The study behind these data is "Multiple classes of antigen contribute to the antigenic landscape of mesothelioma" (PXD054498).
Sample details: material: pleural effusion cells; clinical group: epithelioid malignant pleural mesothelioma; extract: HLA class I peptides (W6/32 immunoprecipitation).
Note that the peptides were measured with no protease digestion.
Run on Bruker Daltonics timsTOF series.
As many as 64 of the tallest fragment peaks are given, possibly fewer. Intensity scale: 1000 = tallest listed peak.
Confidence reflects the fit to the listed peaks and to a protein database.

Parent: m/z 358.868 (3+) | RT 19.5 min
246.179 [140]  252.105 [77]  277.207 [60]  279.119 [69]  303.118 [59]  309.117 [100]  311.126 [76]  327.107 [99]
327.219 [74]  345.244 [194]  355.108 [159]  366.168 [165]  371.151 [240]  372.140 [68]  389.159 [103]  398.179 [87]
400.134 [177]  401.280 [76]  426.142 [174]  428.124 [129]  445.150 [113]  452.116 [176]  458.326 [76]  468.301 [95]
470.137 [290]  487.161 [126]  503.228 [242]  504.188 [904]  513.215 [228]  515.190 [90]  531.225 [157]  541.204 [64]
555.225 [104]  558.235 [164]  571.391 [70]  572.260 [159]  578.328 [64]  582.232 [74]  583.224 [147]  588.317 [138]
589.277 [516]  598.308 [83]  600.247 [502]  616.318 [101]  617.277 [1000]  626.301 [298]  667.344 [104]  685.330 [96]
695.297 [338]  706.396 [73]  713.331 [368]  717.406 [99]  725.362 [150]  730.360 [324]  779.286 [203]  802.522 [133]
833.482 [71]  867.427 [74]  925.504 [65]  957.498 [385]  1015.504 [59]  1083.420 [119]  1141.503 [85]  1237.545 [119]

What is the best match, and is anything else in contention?
NHHDLLVKV
Confidence: 0.99

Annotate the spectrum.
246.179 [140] [y2]  252.105 [77] [b2]  277.207 [60] [n/a]  279.119 [69] [n/a]  303.118 [59] [n/a]  309.117 [100] [n/a]  311.126 [76] [n/a]  327.107 [99] [n/a]
327.219 [74] [n/a]  345.244 [194] [y3]  355.108 [159] [n/a]  366.168 [165] [int. HDL]  371.151 [240] [b3-H2O]  372.140 [68] [b3-NH3]  389.159 [103] [b3]  398.179 [87] [n/a]
400.134 [177] [n/a]  401.280 [76] [n/a]  426.142 [174] [n/a]  428.124 [129] [n/a]  445.150 [113] [n/a]  452.116 [176] [n/a]  458.326 [76] [y4]  468.301 [95] [n/a]
470.137 [290] [n/a]  487.161 [126] [b4-NH3]  503.228 [242] [int. HHDL]  504.188 [904] [b4]  513.215 [228] [n/a]  515.190 [90] [n/a]  531.225 [157] [n/a]  541.204 [64] [n/a]
555.225 [104] [n/a]  558.235 [164] [n/a]  571.391 [70] [y5]  572.260 [159] [n/a]  578.328 [64] [n/a]  582.232 [74] [n/a]  583.224 [147] [n/a]  588.317 [138] [n/a]
589.277 [516] [a5]  598.308 [83] [n/a]  600.247 [502] [b5-NH3]  616.318 [101] [n/a]  617.277 [1000] [b5]  626.301 [298] [n/a]  667.344 [104] [n/a]  685.330 [96] [n/a]
695.297 [338] [n/a]  706.396 [73] [n/a]  713.331 [368] [b6-NH3]  717.406 [99] [n/a]  725.362 [150] [n/a]  730.360 [324] [b6]  779.286 [203] [n/a]  802.522 [133] [n/a]
833.482 [71] [n/a]  867.427 [74] [n/a]  925.504 [65] [n/a]  957.498 [385] [b8]  1015.504 [59] [n/a]  1083.420 [119] [n/a]  1141.503 [85] [n/a]  1237.545 [119] [n/a]

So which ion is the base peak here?
m/z 617.277 is due to b5, that is, the first 5 residues (NHHDL), charge 1+.

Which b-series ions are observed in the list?
b2, b3, b4, b5, b6 and b8.

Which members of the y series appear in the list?
y2, y3, y4 and y5.